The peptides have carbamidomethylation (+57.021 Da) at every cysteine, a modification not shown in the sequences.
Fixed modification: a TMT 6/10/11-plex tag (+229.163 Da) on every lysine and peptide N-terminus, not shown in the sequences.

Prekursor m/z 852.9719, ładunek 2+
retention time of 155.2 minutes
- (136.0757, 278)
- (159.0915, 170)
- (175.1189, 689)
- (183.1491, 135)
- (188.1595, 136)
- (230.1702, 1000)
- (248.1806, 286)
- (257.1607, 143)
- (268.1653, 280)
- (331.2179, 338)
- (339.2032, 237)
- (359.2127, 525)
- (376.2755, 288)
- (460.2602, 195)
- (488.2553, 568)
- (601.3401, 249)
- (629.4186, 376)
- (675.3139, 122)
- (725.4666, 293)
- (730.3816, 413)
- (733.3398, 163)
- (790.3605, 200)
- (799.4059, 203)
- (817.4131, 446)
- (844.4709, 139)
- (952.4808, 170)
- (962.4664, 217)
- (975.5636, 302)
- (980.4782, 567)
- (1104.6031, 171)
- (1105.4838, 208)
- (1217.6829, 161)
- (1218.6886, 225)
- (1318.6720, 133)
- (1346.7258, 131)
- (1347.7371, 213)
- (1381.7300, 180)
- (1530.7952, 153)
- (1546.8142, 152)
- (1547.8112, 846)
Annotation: 175.1189: y_1 +R; 725.4666: y_7; 975.5636: y_9 +SY; 1104.6031: y_10 +E; 1217.6829: y_11 +L; 1346.7258: y_12 +E; 359.2127: b_1 +E; 488.2553: b_2 +E; 601.3401: b_3 +L; 730.3816: b_4 +E; 817.4131: b_5 +S; 980.4782: b_6 +Y; 1318.6720: b_10; 257.1607: y_2-NH3; 799.4059: b_5-H2O; 962.4664: b_6-H2O; 331.2179: a_1; 460.2602: a_2; 952.4808: a_6; 268.1653: internal PLG; 339.2032: internal PLGA; 136.0757: Y immonium; 230.1702: intact tag; 1218.6886: y_11 13C; 1347.7371: y_12 13C
Proposed peptide: EELESYPLGAIVR
Confidence in the match: 99%
Modifications: only the fixed ones
Precursor error: -0.3 ppm
Protein: Epidermal growth factor receptor kinase substrate 8-like protein 1 (EPS8L1, Q8TE68)
Protein's organism: Homo sapiens
Order not shown by the fragments: P7-A10, I11-V12

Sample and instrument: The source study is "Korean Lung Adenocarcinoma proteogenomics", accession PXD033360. Derived from Homo sapiens. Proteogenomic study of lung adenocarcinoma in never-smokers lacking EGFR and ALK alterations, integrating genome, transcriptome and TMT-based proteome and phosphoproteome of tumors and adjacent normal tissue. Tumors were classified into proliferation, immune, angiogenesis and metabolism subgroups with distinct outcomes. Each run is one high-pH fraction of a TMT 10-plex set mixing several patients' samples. Sample conditions: material: lung tissue; clinical group: never-smoker lung adenocarcinoma without EGFR or ALK alteration; extract: tryptic peptides, high-pH reversed-phase fraction, global proteome; fraction: 5. Enzymatic digestion was performed using trypsin. Instrument and fragmentation method: Q Exactive, HCD.